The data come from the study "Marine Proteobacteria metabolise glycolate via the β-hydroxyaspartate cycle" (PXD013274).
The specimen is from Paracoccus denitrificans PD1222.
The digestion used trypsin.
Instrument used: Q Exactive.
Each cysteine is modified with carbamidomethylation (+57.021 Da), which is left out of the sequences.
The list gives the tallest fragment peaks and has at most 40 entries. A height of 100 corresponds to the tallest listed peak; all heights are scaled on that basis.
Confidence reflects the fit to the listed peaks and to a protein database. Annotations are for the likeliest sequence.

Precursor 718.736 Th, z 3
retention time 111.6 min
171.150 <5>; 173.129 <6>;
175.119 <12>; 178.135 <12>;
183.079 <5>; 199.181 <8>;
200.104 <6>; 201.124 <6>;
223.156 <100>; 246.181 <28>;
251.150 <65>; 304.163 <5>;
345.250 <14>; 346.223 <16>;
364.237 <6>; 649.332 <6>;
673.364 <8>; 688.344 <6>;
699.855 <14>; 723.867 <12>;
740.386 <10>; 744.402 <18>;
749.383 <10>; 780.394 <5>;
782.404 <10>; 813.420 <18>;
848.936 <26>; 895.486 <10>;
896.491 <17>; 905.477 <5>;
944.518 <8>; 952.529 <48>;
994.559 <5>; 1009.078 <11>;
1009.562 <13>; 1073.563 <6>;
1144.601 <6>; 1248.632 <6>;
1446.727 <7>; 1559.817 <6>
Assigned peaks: 223.16 a2, 251.15 b2, 952.53 y17++, 246.18 y2, 848.94 b15++, 813.42 b14++, 346.22 b3-H2O, 345.25 y3, 699.86 b12++, 1009.08 y18++, 749.38 b13++, 740.39 b13-H2O++, 364.24 b3, 201.12 internal-LS, 200.10 internal-QA, 173.13 y3++, 649.33 b11++, 905.48 b16++
Top hit: HILSAFDRDLETVQALVVK
Estimated confidence: confident, 99%
Close rivals: none in contention
Chemical formula: C97H160N26O29; Calculated mass: 2153.1845 Da; Share of listed intensity explained: 67%; Bonds covered: 10 of 18; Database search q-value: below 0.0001; Measured neutral mass: 2153.186 Da; Order not shown by the fragments: S4-E11, V18-K19